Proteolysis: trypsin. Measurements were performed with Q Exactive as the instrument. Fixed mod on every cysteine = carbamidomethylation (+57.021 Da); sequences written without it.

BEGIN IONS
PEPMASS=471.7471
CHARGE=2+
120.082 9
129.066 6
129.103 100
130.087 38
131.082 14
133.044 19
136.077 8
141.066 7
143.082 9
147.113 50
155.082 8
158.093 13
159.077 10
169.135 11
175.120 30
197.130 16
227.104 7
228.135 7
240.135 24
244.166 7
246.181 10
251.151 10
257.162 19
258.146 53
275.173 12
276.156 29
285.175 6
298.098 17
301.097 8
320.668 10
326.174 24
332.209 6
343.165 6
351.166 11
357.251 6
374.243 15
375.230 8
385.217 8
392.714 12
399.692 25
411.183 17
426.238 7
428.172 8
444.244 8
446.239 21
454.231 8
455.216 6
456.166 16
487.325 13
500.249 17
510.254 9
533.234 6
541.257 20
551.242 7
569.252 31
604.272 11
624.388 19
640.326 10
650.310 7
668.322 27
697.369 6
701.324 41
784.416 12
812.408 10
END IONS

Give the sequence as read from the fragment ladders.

Given a precursor m/z of 471.7471 and a charge of 2+, the neutral mass equals 941.480 Da.

For the y series, read from the C-terminus and start from water plus a proton (19.018):
y1 147.113: +128.095 = K
y2 275.173: +128.060 = Q
y3 374.243: +99.070 = V
y4 487.325: +113.082 = L/I
y5 624.388: +137.063 = H
y6 784.416: +160.028 = C(+57.02)
Delta mass, final y ion to intact peptide (MH+): 158.07 = a gap that fits A + S, or G + T (order open)

b series, N-terminal end first, starting from the mass of a proton (1.007):
b2 159.077: +158.070 = a gap that fits A + S, or G + T (order open)
b4 456.166: +297.089 = a gap that fits C(+57.02) + H (order open)
b5 569.252: +113.086 = L/I
b6 668.322: +99.070 = V
Delta (MH+ - H2O - last b): 256.15 = a gap that fits K + Q (order open)

That gives <gap 158.070>CHLVQK; these steps do not settle the rest. Leu and Ile weigh the same, so both are written L.

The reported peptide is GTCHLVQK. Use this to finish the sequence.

The gap of 158.070 is GT, calculated 158.069.
Peptide mass: 941.475 Da (calculated).

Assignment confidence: 99%
Annotated peaks: y1 at 147.113, y2 at 275.173, y3 at 374.243, y4 at 487.325, y4^2+ at 244.166, y5 at 624.388, y6 at 784.416, y6^2+ at 392.714, b2 at 159.077, b4 at 456.166, b5 at 569.252, b6 at 668.322, y1-18 at 129.103, y1-17 at 130.087, y2-18 at 257.162, y2-17 at 258.146, b2-18 at 141.066, b3-18 at 301.097, b5-18 at 551.242, b6-18 at 650.310, a2 at 131.082, a4 at 428.172, a5 at 541.257, a6 at 640.326, int(CHL) at 411.183, int(CHLV) at 510.254, immonium C(cam) at 133.044